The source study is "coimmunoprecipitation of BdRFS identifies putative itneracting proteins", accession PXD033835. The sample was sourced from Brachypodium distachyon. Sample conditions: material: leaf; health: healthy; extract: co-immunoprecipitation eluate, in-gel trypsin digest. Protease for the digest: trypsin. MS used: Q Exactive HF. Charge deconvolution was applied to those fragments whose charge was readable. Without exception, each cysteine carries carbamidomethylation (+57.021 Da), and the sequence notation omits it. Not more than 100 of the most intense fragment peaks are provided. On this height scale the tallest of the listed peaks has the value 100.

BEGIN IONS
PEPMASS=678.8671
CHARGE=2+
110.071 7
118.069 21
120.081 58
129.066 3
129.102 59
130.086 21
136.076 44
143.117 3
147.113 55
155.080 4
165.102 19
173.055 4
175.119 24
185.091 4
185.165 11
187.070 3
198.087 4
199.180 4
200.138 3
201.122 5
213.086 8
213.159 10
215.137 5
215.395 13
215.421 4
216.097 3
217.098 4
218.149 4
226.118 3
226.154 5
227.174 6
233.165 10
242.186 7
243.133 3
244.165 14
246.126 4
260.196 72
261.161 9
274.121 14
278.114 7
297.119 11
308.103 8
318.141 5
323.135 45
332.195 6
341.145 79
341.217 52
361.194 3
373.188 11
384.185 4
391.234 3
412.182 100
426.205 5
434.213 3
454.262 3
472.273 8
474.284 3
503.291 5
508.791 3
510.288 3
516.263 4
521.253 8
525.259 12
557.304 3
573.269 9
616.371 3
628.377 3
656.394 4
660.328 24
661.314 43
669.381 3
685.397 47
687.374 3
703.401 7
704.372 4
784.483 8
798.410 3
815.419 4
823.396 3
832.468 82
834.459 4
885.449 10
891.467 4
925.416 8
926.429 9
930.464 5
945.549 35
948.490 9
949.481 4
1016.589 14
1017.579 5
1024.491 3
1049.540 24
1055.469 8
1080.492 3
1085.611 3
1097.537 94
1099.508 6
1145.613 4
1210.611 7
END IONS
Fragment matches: y1 +K = 147.113, y2 +I = 260.196, y4 +PD = 472.273, y5 +R = 628.377, y6 +G = 685.397, y7 +F = 832.468, y8 +L = 945.549, y9 +A = 1016.589, y9^2+ = 508.791, b2 +[Gln->pyro-Glu]-QT = 213.086, b3 +Q = 341.145, b4 +A = 412.182, b5 +L = 525.259, b8 +FGR = 885.449, b10 +PD = 1097.537, b11 +I = 1210.611, y1-H2O = 129.102, y1-NH3 = 130.086, y2-H2O = 242.186, y4-H2O = 454.262, b3-H2O = 323.135, a2 = 185.091, a4 = 384.185, int. LF-CO = 233.165, int. LF = 261.161, int. ALF = 332.195, int. LFGR = 474.284, imm F = 120.081
Proposed peptide: [Gln->pyro-Glu]-QTQALFGRPDIK
How sure: near certain, 99%
Elemental formula: C61H97N17O18 | Precursor error: -0.1 ppm | Share of listed intensity explained: 59% | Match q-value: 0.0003 | Precursor neutral mass: 1355.720 Da